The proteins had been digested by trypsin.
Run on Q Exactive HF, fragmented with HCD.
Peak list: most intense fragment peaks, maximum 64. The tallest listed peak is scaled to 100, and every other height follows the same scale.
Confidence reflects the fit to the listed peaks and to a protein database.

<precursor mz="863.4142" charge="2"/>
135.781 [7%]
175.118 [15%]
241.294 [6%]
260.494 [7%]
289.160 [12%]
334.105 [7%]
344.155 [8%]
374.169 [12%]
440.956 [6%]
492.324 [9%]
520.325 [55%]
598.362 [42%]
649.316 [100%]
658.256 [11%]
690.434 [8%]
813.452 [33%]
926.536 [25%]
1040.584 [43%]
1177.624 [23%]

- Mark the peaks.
  m/z 175.118: y1
m/z 289.160: y2
m/z 598.362: y5
m/z 813.452: y7
m/z 926.536: y8
m/z 1040.584: y9
m/z 334.105: b3

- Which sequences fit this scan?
  MDSSQHNLSQPLVNR [0.99]

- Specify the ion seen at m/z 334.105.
  The signal at m/z 334.105 is annotated b3: the first 3 residues (MDS), charge 1+.

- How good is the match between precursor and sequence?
  Error in ppm: -7.3 (calculated m/z 863.4205).